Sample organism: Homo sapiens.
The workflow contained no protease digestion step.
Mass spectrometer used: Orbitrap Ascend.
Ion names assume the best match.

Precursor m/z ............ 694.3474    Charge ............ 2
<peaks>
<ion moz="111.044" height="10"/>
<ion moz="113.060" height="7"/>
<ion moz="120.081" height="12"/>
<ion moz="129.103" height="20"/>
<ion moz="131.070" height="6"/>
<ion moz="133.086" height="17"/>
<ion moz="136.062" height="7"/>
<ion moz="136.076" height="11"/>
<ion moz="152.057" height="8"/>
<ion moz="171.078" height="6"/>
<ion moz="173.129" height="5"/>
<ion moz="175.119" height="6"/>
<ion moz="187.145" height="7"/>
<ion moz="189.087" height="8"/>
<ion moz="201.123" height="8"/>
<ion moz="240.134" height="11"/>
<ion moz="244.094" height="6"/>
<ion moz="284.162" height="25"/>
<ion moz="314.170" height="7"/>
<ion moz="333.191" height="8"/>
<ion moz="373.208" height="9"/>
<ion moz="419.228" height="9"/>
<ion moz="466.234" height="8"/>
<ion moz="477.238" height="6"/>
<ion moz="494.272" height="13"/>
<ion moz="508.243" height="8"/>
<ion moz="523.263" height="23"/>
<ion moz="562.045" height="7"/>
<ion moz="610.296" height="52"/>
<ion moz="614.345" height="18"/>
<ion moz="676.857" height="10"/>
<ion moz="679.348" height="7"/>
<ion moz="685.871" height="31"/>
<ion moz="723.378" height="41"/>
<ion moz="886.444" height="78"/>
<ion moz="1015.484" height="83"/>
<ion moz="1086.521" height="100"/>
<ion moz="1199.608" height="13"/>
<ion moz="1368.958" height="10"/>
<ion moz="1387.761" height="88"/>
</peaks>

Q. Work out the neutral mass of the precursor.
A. Computed: 1386.680 Da. Method: (m/z − 1.00728) × 2.

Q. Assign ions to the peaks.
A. 175.119 y1 +R | 523.263 y4 +GYQ | 610.296 y5 +S | 723.378 y6 +I | 886.444 y7 +Y | 1015.484 y8 +E | 508.243 y8++ | 1086.521 y9 +A | 1199.608 y10 +I | 189.087 b2 +ST | 373.208 b4 +IA | 171.078 b2-H2O | 284.162 b3-H2O | 173.129 internal-IS-CO | 201.123 internal-IS | 314.170 internal-IAE | 477.238 internal-IAEY | 136.076 imm. Y

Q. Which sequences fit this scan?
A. STIAEYISGYQR (very high, 99%)

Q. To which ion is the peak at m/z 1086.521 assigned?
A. m/z: 1086.521 | Ion: y9 | Description: the last 9 residues (AEYISGYQR), charge 1+

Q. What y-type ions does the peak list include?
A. y1, y4, y5, y6, y7, y8, y9 and y10.